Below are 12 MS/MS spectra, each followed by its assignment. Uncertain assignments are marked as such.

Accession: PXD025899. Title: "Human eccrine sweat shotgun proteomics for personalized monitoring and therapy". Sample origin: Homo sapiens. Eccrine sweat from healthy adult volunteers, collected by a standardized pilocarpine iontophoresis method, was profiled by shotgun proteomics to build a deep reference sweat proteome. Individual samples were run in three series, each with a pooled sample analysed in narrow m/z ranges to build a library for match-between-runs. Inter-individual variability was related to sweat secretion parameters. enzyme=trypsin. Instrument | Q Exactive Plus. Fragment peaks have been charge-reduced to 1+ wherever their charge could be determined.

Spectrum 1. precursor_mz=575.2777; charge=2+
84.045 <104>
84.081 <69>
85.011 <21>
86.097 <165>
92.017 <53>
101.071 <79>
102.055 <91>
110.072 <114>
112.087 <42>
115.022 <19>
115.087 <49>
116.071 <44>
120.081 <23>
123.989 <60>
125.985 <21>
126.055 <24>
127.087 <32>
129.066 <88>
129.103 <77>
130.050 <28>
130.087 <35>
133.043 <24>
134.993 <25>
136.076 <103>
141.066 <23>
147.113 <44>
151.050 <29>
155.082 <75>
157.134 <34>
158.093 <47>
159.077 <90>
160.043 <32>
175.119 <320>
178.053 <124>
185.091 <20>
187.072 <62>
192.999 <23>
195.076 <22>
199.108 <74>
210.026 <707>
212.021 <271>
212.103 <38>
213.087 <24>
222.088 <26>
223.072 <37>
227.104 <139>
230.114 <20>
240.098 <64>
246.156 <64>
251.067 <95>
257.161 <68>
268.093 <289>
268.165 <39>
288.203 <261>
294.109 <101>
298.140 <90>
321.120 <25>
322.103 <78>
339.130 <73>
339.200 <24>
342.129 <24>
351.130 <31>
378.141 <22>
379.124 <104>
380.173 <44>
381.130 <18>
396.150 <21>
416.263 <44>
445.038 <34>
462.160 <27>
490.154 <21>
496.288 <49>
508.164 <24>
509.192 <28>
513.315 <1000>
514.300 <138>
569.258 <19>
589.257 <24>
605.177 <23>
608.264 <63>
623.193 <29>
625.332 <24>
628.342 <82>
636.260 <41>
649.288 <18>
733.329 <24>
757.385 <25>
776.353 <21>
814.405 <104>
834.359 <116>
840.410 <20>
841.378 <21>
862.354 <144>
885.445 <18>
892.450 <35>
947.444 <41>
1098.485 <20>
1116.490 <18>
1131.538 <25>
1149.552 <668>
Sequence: AGEVQEPELR plus a sodium ion in place of a proton (+21.982 Da), site not determined, 90%
Fragment ions: {"prec": 1149.552, "y1": 175.119, "y2": 288.203, "immonium L/I": 86.097, "b8": 862.354, "y4": 514.300, "a8": 834.359, "immonium E-H2O": 84.045, "immonium E": 102.055, "b2": 129.066, "a2": 101.071, "b3-H2O": 240.098, "a6": 608.264, "y4-H2O": 496.288, "y1-NH3": 158.093, "immonium R-NH3": 112.087, "b6": 636.260, "y7": 892.450, "y6-NH3": 776.353, "a3": 230.114}

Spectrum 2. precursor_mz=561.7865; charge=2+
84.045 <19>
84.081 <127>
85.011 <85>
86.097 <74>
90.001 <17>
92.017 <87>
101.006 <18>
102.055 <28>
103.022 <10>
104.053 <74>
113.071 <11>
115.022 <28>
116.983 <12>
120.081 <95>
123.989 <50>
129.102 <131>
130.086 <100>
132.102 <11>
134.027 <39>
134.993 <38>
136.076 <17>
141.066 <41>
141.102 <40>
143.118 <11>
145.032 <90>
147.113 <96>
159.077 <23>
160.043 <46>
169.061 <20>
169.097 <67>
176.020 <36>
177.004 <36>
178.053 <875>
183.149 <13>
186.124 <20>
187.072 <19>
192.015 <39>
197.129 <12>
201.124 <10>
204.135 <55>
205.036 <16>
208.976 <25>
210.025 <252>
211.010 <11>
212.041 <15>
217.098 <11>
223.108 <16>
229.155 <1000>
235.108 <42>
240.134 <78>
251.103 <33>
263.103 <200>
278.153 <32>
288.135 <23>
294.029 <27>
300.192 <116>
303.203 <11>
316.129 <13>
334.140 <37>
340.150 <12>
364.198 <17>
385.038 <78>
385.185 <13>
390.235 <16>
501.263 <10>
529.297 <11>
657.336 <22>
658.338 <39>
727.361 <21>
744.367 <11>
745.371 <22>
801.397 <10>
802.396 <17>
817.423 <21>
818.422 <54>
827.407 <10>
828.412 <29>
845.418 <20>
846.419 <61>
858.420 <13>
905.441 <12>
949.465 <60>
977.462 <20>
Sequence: Q[Ammonia-loss]LRFESTMK, 35%
Fragment ions: {"y1-H2O": 129.102, "immonium K-NH3": 84.081, "y1-NH3": 130.086, "y1": 147.113, "immonium F": 120.081, "immonium L/I": 86.097, "immonium M": 104.053, "y2": 278.153, "immonium E": 102.055, "b5": 657.336, "a7": 817.423, "b7": 845.418, "a1": 84.045, "b3-NH3": 364.198, "a2": 197.129, "b6": 744.367, "b7-H2O": 827.407}

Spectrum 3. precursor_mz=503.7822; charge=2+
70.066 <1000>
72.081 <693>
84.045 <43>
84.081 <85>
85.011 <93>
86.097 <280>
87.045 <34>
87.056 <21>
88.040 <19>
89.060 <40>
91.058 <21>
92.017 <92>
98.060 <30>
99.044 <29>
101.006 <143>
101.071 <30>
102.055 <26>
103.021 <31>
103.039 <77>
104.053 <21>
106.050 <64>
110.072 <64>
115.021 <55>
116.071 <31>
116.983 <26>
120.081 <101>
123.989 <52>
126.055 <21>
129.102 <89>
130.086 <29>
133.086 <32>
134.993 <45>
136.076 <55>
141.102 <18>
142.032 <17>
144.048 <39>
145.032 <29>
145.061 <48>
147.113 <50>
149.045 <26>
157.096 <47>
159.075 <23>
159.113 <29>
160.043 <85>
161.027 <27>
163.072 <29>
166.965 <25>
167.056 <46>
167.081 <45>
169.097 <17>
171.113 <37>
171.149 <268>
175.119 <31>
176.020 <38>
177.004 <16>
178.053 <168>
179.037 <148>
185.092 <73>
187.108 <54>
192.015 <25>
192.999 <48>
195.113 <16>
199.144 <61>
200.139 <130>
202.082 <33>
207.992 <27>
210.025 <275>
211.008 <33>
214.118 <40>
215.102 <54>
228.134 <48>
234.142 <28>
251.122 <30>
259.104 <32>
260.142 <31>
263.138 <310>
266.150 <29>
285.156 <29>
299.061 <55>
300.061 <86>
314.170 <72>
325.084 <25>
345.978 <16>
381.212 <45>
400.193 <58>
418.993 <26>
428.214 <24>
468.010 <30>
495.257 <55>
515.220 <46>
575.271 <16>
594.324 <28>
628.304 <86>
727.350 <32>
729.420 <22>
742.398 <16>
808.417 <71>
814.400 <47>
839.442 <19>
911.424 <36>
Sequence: VVDVVNFSK, 95%
Calculated monoisotopic mass: 1005.5495 Da
Share of listed intensity explained: 25%
Peptide ends: one end was not made by the enzyme
Fragment ions: {"immonium V": 72.081, "a2": 171.149, "immonium F": 120.081, "y1-H2O": 129.102, "immonium K-NH3": 84.081, "b3": 314.170, "y7": 808.417, "b2": 199.144, "y4": 495.257, "y1": 147.113, "y3": 381.212, "y1-NH3": 130.086, "y5": 594.324, "y2": 234.142, "DVVN internal": 428.214, "immonium N": 87.056, "immonium D": 88.040}

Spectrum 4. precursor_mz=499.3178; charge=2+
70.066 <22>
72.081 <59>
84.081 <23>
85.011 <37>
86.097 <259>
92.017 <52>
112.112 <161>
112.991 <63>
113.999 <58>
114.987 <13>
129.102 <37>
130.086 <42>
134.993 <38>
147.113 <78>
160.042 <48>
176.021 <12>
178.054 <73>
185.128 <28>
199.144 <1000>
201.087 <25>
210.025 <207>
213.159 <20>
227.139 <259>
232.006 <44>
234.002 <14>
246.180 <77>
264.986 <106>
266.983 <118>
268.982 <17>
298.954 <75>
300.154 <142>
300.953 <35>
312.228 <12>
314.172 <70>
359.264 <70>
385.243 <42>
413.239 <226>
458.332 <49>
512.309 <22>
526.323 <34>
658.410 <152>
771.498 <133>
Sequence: [Delta:H(2)C(2)]-SLIAEVLVK, 80%
Fragment ions: {"a2": 199.144, "immonium L/I": 86.097, "b2": 227.139, "IAEV internal": 413.239, "y6": 658.410, "AEV internal": 300.154, "y7": 771.498, "y1": 147.113, "y2": 246.180, "IAE internal": 314.172, "y3": 359.264, "immonium V": 72.081, "y4": 458.332, "y1-NH3": 130.086, "y1-H2O": 129.102, "IA internal": 185.128, "AE internal": 201.087, "immonium K-NH3": 84.081, "VL internal": 213.159, "a3": 312.228}

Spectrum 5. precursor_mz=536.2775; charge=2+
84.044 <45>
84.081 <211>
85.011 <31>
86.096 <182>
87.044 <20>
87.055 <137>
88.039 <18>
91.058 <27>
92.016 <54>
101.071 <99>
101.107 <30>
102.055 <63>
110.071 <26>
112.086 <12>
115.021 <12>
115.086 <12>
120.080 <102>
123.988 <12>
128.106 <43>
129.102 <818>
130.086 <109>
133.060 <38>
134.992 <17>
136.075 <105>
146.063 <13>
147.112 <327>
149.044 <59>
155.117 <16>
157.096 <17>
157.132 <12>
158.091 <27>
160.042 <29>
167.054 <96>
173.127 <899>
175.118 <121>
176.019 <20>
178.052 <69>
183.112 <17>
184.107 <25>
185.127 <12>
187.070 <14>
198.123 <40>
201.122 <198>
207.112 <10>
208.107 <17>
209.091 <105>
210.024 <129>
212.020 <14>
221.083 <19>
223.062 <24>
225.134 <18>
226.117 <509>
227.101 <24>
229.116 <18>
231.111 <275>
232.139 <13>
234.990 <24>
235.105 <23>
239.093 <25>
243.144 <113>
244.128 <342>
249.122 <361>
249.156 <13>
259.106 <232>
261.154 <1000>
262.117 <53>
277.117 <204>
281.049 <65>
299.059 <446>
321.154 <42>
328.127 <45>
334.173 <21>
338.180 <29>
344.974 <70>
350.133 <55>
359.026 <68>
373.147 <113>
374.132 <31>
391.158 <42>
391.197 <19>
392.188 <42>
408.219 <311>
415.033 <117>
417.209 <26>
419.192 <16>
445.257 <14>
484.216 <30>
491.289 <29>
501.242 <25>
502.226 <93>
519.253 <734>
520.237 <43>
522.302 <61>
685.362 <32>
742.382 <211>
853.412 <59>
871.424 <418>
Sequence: TVEGYIAYR, 95%
Calculated monoisotopic mass: 1070.5397 Da
Share of listed intensity explained: 24%
Peptide ends: one end was not made by the enzyme
Fragment ions: {"a2": 173.127, "y7": 871.424, "y6": 742.382, "b2": 201.122, "immonium L/I": 86.096, "y1": 175.118, "immonium Y": 136.075, "immonium E": 102.055, "y4": 522.302, "y7-H2O": 853.412, "EGY internal": 350.133, "immonium E-H2O": 84.044, "y3-NH3": 392.188, "y2-NH3": 321.154, "y5": 685.362, "y2": 338.180, "y1-NH3": 158.091, "GYI internal": 334.173, "b2-H2O": 183.112, "immonium R-NH3": 112.086}

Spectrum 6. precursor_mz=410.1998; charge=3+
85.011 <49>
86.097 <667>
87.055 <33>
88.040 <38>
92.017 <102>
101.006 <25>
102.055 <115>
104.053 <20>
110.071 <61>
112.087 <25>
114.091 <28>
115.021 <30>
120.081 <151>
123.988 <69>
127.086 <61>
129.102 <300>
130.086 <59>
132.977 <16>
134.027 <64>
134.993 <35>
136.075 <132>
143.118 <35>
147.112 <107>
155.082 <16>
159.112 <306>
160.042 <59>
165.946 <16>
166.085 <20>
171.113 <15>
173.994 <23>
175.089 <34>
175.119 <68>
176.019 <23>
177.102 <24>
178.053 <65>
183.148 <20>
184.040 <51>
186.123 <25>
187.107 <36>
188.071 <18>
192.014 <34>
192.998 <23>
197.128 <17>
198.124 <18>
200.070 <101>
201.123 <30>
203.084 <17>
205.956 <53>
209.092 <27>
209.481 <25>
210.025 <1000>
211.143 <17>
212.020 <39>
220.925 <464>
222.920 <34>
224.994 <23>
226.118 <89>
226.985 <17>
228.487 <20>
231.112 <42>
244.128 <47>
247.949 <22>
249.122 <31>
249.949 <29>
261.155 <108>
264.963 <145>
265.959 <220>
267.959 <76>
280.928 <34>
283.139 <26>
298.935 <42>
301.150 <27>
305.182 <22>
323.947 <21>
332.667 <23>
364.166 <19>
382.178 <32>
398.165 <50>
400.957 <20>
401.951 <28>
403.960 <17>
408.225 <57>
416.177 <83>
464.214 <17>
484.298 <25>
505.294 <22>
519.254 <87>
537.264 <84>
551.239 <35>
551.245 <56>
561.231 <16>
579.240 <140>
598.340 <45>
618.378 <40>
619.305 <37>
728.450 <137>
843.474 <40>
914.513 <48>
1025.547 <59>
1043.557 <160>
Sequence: DGKDYIEFNK, 99%
Calculated monoisotopic mass: 1227.5772 Da
Share of listed intensity explained: 33%
Peptide ends: one end was not made by the enzyme
Fragment ions: {"immonium L/I": 86.097, "y1-H2O": 129.102, "immonium F": 120.081, "b5": 579.240, "immonium Y": 136.075, "immonium E": 102.055, "y2": 261.155, "y1": 147.112, "y4-H2O": 519.254, "y4": 537.264, "b4": 416.177, "y1-NH3": 130.086, "y3": 408.225, "a5": 551.245, "b4-H2O": 398.165, "y2-NH3": 244.128, "a1": 88.040, "immonium N": 87.055, "b3": 301.150, "b3-H2O": 283.139, "GKDY internal": 464.214, "b5-H2O": 561.231}

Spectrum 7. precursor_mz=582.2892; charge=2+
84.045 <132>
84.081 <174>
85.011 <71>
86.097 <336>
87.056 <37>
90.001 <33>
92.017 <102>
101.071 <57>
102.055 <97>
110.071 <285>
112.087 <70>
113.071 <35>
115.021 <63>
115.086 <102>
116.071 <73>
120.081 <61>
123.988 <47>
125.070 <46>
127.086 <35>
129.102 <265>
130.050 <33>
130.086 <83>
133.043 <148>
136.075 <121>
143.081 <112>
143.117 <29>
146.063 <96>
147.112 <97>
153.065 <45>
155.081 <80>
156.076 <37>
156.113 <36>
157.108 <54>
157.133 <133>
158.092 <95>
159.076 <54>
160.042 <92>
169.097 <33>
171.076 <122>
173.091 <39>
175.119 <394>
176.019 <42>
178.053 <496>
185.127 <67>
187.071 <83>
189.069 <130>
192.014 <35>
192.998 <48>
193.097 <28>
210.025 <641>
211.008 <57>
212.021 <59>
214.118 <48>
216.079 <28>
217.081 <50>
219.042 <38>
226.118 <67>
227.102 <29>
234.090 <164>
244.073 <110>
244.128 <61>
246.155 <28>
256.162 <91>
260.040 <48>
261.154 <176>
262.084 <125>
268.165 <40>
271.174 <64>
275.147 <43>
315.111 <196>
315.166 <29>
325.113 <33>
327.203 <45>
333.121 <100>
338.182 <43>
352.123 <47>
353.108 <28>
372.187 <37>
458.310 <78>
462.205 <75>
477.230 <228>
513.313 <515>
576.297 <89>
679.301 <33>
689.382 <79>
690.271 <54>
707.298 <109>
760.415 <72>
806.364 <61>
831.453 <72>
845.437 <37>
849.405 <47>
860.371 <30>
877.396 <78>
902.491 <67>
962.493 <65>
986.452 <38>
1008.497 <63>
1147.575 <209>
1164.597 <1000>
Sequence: C[Carbamidomethyl]TAAALVSENK, 99%
Calculated monoisotopic mass: 1162.5652 Da
Share of listed intensity explained: 29%
Peptide ends: one end was not made by the enzyme
Fragment ions: {"immonium L/I": 86.097, "y1-H2O": 129.102, "y4": 477.230, "b3-H2O": 315.111, "y2": 261.154, "immonium K-NH3": 84.081, "a2": 234.090, "a1": 133.043, "immonium E-H2O": 84.045, "b2": 262.084, "b2-H2O": 244.073, "b3": 333.121, "immonium E": 102.055, "y1": 147.112, "y5": 576.297, "y1-NH3": 130.086, "y6": 689.382, "y8": 831.453, "y7": 760.415, "y9": 902.491, "y2-NH3": 244.128, "AAA internal": 214.118, "AAAL internal": 327.203, "y3-H2O": 372.187, "immonium N": 87.056, "TAAA internal": 315.166}

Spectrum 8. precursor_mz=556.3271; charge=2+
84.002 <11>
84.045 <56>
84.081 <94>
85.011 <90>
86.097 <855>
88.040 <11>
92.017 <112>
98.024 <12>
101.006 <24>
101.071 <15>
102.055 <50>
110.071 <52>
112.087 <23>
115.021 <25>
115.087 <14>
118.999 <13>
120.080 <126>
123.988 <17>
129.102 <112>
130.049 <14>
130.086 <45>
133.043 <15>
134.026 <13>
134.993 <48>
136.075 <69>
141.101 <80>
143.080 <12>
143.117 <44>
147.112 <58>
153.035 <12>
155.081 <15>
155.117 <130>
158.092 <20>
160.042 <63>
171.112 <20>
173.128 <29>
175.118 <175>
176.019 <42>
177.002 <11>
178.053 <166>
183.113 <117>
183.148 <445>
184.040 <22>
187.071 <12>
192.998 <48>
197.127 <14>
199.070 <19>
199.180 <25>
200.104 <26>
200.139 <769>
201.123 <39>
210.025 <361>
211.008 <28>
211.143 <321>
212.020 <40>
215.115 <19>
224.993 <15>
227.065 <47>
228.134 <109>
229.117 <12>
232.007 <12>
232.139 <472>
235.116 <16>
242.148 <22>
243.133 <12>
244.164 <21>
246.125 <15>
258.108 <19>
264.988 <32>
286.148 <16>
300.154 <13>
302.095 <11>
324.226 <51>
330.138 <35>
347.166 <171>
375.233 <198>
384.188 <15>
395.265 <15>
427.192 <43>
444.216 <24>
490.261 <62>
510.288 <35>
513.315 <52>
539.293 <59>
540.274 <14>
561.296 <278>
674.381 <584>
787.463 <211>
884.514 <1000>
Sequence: NIPLLADVTR, 99%
Calculated monoisotopic mass: 1110.6397 Da
Share of listed intensity explained: 61%
Peptide ends: one end was not made by the enzyme
Fragment ions: {"y8": 884.514, "immonium L/I": 86.097, "a2": 200.139, "y6": 674.381, "IP-CO internal": 183.148, "IP internal": 211.143, "y5": 561.296, "y7": 787.463, "y3": 375.233, "y1": 175.118, "VT-H2O internal": 183.113, "b2": 228.134, "y4": 490.261, "IPL internal": 324.226, "VT internal": 201.123, "PLLAD internal": 510.288, "VT-CO internal": 173.128, "immonium R-NH3": 112.087, "y1-NH3": 158.092, "PLLA internal": 395.265, "LAD internal": 300.154, "AD internal": 187.071, "immonium D": 88.040}

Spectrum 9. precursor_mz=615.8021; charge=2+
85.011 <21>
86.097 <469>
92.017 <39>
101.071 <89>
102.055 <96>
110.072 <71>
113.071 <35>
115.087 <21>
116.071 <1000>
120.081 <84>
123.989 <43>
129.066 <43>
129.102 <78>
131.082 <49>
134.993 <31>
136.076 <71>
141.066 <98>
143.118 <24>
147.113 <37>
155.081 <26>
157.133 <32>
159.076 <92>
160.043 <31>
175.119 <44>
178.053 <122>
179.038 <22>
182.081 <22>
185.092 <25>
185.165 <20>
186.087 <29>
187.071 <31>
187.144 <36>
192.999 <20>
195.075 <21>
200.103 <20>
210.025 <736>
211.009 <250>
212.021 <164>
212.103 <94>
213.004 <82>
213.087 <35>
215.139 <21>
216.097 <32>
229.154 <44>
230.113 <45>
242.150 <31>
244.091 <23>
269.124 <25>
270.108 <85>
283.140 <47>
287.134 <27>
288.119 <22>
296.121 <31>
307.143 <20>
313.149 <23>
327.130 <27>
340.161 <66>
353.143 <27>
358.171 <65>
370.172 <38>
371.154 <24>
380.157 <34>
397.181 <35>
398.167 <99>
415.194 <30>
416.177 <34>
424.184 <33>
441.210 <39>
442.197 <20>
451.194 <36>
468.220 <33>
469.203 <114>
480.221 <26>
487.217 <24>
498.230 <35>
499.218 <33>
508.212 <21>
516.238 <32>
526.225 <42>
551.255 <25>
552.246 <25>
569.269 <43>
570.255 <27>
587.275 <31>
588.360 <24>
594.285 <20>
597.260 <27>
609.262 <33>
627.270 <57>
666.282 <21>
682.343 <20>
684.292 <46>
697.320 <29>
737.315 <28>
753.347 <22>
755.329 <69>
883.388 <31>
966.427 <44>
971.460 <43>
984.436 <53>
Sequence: GTEGAAGTGAQTLP, 90%
Calculated monoisotopic mass: 1229.5888 Da
Share of listed intensity explained: 45%
Peptide ends: one end was not made by the enzyme
Fragment ions: {"y1": 116.071, "immonium L/I": 86.097, "b6-H2O": 469.203, "b5-H2O": 398.167, "b2-H2O": 141.066, "immonium E": 102.055, "AGT-H2O internal": 212.103, "b2": 159.076, "immonium Q": 101.071, "b3-H2O": 270.108, "b10-H2O": 755.329, "TGAQ internal": 358.171, "b8-H2O": 627.270, "b12-H2O": 984.436, "a2": 131.082, "b9-H2O": 684.292, "AGT internal": 230.113, "y2": 229.154, "b7-H2O": 526.225, "b5": 416.177, "GTG internal": 216.097, "b11-H2O": 883.388, "AGTG internal": 287.134, "b4-H2O": 327.130, "b6": 487.217, "b3": 288.119, "GAA internal": 200.103}

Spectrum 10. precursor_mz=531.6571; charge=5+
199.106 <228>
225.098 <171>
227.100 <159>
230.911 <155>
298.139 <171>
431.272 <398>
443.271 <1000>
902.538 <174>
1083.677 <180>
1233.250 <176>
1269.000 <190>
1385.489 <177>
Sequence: no peptide assigned

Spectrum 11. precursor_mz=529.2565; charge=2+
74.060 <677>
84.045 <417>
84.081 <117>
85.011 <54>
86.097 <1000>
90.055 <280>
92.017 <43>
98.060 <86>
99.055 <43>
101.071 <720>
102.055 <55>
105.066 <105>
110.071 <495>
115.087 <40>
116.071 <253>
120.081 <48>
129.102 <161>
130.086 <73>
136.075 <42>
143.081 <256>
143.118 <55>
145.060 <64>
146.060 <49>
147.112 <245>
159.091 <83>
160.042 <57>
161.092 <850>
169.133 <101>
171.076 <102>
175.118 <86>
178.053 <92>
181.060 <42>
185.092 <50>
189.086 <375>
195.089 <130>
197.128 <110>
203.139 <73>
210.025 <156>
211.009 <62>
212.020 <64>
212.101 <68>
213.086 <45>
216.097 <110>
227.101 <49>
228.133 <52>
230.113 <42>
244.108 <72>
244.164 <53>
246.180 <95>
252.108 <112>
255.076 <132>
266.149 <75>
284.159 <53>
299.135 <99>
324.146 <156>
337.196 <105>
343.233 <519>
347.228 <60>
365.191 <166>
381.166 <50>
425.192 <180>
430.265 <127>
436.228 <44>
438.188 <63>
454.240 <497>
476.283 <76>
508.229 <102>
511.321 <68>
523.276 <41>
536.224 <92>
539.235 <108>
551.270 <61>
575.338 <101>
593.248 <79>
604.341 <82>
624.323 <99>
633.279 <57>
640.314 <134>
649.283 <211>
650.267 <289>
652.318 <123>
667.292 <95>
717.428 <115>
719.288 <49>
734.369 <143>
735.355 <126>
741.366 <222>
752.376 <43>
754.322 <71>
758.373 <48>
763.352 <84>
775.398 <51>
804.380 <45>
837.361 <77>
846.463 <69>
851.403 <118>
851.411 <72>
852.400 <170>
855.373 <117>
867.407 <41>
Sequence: TSQTWHGGIA, 99%
Calculated monoisotopic mass: 1056.4989 Da
Share of listed intensity explained: 49%
Peptide ends: one end was not made by the enzyme
Fragment ions: {"immonium L/I": 86.097, "a2": 161.092, "immonium Q": 101.071, "a1": 74.060, "y5": 454.240, "immonium H": 110.071, "immonium Q-NH3": 84.045, "b2": 189.086, "y1": 90.055, "y7": 741.366, "TWH internal": 425.192, "y8-NH3": 852.400, "HGGI internal": 365.191, "y6": 640.314, "b8": 855.373, "HGG internal": 252.108, "b2-H2O": 171.076, "b3-H2O": 299.135, "immonium W": 159.091, "b8-H2O": 837.361, "y2": 203.139, "y8-H2O": 851.411, "WHGG internal": 438.188, "GGI internal": 228.133, "WHG internal": 381.166}

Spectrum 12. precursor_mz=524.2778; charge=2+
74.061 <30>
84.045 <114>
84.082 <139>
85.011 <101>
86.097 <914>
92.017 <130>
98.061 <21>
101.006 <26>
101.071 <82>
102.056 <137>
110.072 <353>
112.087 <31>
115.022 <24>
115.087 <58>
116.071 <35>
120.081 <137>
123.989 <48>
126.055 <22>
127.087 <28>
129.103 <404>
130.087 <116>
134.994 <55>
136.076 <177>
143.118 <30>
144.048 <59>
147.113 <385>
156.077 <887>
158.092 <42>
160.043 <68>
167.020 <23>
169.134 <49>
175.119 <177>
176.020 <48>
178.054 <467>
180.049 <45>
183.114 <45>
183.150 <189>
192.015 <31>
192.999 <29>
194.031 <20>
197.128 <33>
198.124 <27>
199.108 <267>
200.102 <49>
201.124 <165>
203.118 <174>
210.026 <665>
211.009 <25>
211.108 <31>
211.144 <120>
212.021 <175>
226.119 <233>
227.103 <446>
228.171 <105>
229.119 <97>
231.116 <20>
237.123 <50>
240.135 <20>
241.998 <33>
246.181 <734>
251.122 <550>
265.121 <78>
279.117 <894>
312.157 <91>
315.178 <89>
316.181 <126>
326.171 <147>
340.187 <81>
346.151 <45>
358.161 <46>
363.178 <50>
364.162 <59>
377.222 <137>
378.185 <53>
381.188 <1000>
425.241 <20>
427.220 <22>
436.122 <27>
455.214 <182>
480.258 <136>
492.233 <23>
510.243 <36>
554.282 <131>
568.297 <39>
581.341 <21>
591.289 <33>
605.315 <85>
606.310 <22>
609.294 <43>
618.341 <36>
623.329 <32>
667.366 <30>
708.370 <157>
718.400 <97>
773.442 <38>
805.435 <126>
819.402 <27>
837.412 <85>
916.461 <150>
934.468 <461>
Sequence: LPEVEVPQH, 99%
Calculated monoisotopic mass: 1046.5397 Da
Share of listed intensity explained: 38%
Peptide ends: one end was not made by the enzyme
Fragment ions: {"y3": 381.188, "immonium L/I": 86.097, "y1": 156.077, "y8": 934.468, "immonium H": 110.072, "a2": 183.150, "PEVE internal": 455.214, "y6": 708.370, "y8-H2O": 916.461, "PEV internal": 326.171, "immonium E": 102.056, "y4": 480.258, "PEVEV internal": 554.282, "b2": 211.144, "immonium E-H2O": 84.045, "y7": 837.412, "immonium Q": 101.071, "b3": 340.187, "y3-NH3": 364.162, "y3-H2O": 363.178, "EVE internal": 358.161, "y5": 609.294, "b5": 568.297, "y5-H2O": 591.289, "b6": 667.366, "y7-H2O": 819.402, "VEVP internal": 425.241}